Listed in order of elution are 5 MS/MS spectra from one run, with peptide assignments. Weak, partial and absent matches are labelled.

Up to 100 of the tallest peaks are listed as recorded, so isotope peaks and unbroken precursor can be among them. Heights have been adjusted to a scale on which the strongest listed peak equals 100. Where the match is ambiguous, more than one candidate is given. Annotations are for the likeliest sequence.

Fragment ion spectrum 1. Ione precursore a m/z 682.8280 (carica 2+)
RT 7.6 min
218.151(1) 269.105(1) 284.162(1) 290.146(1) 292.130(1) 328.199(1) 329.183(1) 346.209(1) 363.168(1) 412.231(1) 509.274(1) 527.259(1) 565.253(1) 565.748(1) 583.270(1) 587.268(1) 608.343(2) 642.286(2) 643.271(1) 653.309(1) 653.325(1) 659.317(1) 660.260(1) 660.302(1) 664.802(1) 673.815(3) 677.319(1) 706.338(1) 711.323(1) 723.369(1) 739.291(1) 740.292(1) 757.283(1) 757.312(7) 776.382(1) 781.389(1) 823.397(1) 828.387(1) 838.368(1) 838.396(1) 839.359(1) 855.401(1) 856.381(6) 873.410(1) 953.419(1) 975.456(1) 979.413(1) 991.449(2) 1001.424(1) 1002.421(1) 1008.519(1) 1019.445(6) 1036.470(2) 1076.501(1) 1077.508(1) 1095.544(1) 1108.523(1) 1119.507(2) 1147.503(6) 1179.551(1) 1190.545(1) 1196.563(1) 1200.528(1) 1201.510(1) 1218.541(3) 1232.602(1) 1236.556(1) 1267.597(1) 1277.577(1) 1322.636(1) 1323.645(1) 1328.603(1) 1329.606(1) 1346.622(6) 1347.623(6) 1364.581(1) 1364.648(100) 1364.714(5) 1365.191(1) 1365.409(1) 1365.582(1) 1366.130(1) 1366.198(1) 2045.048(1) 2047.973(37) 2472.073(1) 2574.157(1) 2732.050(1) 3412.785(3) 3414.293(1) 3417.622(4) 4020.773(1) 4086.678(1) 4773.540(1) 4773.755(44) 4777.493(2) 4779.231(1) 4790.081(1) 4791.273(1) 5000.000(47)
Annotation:
ion	m/z
y2+ +AK	218.151
y3+ +Q	346.209
y4+ +Y	509.274
y5+ +V	608.343
y6+ +D	723.369
y7+ +D	838.396
y8+ +D	953.419
y10+ +SR	1196.563
y11+ +A	1267.597
b4+	412.231
b5+ +D	527.259
b6+ +D	642.286
b7+ +D	757.312
b8+ +V	856.381
b9+ +Y	1019.445
b10+ +Q	1147.503
b11+ +A	1218.541
y3-H2O+	328.199
y3-NH3+	329.183
y6-NH3+	706.338
b8-H2O+	838.368
b8-NH3+	839.359
b10-H2O++	565.253
b10-NH3++	565.748
b11-H2O+	1200.528
b11-NH3+	1201.510
a8+	828.387
a9+	991.449
a10+	1119.507
a11+	1190.545
p-H2O++	673.815
p+	1364.648
Assignment: PASRDDDVYQAK
Probability: 0.90
Modifications: none; Formula: C57H89N17O22; Intensity explained: 46%; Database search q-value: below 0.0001

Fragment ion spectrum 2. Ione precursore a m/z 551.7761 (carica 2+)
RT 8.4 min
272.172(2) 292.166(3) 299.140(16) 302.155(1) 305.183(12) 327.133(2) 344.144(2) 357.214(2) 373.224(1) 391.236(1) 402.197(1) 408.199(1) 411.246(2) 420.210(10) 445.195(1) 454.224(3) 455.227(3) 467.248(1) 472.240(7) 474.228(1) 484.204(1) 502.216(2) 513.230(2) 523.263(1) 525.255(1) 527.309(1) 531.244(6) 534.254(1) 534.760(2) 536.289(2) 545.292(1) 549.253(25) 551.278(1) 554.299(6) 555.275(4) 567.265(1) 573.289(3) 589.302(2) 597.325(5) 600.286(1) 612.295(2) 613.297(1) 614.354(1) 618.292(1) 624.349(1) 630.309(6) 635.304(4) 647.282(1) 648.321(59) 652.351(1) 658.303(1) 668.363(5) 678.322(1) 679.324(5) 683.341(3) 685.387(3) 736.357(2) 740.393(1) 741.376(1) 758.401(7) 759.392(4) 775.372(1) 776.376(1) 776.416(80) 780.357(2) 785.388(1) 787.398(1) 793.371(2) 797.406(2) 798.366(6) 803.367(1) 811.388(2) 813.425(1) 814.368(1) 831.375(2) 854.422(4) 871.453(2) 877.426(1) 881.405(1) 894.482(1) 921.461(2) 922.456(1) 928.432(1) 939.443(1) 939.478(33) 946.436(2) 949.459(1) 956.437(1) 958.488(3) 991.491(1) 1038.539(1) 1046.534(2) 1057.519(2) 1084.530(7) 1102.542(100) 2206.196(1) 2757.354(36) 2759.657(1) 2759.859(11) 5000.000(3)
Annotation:
ion	m/z
y3+ +TGK	305.183
y4+ +D	420.210
y5+ +E	549.253
y6+ +V	648.321
y7+ +K	776.416
y8+ +Y	939.478
b2+ +YY	327.133
b4+ +KV	554.299
b5+ +E	683.341
b6+ +D	798.366
b8+ +TG	956.437
y4-H2O+	402.197
y5-H2O+	531.244
y6-H2O+	630.309
y7-H2O+	758.401
y7-NH3+	759.392
y8-H2O+	921.461
b4-H2O+	536.289
b6-H2O+	780.357
b7-H2O+	881.405
a2+	299.140
p+	1102.542
YK internal	292.166
VED internal	344.144
KVE internal	357.214
YKV internal	391.236
VEDT internal	445.195
KVED internal	472.240
Assignment: YYKVEDTGK
Probability: 0.99
Modifications: none; Formula: C50H75N11O17; Intensity explained: 70%; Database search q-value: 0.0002

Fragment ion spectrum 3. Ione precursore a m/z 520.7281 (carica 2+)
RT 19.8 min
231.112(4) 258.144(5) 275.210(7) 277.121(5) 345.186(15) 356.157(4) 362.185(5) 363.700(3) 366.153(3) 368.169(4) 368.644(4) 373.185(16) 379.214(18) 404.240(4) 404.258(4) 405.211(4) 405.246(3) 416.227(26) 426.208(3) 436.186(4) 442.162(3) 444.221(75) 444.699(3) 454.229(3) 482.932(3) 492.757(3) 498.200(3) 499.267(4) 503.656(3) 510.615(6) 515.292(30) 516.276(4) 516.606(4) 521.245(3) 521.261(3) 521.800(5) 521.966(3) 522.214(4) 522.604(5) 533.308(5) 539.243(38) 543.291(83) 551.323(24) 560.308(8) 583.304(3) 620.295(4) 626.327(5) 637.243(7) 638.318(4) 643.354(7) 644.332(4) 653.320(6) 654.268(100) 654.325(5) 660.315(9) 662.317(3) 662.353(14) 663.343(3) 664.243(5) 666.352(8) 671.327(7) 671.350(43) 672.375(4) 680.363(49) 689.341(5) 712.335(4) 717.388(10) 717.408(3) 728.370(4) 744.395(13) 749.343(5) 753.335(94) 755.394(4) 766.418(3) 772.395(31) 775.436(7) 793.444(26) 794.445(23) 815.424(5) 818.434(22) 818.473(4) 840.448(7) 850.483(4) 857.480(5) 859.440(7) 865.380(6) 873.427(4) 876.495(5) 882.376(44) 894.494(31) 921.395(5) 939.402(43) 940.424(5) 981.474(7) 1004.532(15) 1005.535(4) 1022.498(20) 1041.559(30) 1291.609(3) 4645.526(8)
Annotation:
ion	m/z
y3+ +GFR	379.214
y4+ +C(+57.02)	539.243
y5+ +D	654.268
y6+ +V	753.335
y7+ +E	882.376
y8+ +G	939.402
y3-NH3+	362.185
y5-NH3+	637.243
y6-H2O++	368.169
y8-H2O+	921.395
Assignment: TGEVDC(+57.02)GFR
Probability: 0.99
Modifications: carbamidomethylation on C6; Formula: C42H65N13O16S; Intensity explained: 28%; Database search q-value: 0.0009

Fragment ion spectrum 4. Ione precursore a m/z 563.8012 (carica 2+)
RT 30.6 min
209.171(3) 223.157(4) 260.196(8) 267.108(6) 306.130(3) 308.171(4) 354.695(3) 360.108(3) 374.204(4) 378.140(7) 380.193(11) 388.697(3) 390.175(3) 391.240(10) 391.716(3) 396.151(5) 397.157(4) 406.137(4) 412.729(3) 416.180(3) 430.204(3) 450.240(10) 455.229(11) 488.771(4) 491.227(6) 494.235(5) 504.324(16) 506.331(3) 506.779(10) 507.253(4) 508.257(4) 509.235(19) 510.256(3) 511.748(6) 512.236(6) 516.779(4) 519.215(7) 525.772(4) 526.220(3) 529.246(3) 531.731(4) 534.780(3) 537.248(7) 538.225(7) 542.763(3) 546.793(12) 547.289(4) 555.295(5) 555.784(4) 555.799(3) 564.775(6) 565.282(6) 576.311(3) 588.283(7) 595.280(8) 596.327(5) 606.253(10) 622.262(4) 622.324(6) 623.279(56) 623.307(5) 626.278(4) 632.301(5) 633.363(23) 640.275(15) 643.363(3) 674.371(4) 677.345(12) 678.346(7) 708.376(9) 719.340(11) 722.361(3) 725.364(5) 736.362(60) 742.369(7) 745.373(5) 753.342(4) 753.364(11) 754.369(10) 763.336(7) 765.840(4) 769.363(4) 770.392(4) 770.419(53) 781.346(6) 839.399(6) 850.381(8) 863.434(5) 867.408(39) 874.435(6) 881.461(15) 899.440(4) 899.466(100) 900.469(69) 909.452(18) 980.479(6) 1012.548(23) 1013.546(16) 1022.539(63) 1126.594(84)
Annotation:
ion	m/z
y2+ +LK	260.196
y3+ +M	391.240
y4+ +I	504.324
y5+ +E	633.363
y6+ +H	770.419
y7+ +E	899.466
y7++	450.240
y8+ +I	1012.548
y8++	506.779
b4+	494.235
b5+ +E	623.279
b6+ +I	736.362
b7+ +M	867.408
b8+ +L	980.479
y3-NH3+	374.204
y7-H2O+	881.461
b5-NH3+	606.253
b6-NH3+	719.340
b7-NH3+	850.381
a5+	595.280
p-NH3++	555.295
p+	1126.594
EH internal	267.108
EHE-H2O internal	378.140
IEH internal	380.193
EHE internal	396.151
IEHE internal	509.235
p-NH3++ 13C	555.799
y7+ 13C	900.469
y8+ 13C	1013.546
Assignment: NIEHEIMLK
Probability: 0.99
Modifications: none; Formula: C49H83N13O15S; Intensity explained: 62%; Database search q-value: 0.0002

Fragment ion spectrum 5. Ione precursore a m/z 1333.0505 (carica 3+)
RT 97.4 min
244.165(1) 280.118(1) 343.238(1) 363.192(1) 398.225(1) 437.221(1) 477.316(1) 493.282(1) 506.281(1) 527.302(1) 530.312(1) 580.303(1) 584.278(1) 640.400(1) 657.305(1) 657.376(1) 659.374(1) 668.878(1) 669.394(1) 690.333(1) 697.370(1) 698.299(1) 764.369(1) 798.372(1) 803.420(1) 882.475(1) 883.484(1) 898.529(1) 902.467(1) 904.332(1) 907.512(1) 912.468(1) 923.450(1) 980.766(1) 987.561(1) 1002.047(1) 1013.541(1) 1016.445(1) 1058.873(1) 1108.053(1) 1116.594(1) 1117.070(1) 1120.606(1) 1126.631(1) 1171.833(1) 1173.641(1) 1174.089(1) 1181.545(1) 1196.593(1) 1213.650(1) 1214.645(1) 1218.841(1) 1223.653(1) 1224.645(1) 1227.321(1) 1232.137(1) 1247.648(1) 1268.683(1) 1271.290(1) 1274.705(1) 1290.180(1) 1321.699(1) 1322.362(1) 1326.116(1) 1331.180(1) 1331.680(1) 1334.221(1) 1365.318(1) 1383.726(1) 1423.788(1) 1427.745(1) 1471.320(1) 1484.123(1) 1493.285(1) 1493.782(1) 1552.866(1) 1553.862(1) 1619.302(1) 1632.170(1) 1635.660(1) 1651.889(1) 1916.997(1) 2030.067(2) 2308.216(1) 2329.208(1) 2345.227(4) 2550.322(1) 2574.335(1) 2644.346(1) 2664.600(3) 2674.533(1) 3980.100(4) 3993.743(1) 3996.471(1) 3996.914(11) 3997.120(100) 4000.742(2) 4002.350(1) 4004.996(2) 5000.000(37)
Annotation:
ion	m/z
y2+ +PK	244.165
y16++	883.484
y23++	1268.683
b4+	437.221
b5+ +F	584.278
b6+ +L	697.370
b8+ +PL	907.512
b10+ +NV	1120.606
b20++	1116.594
b21+ +I	2345.227
b20-NH3++	1108.053
b35-H2O++	1916.997
p+	3997.120
Assignment: GEIHFLPLNVLEVQNNNVSNISGASPLIDQLQWLPK
Probability: 0.60

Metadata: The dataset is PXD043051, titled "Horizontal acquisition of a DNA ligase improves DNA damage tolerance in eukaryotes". organism=Adineta vaga. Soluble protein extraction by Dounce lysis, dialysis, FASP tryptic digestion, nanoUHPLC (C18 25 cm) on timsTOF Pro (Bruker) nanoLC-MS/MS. The sample: material: whole animal soluble protein extract. The digest was prepared with trypsin. Run on timsTOF Pro.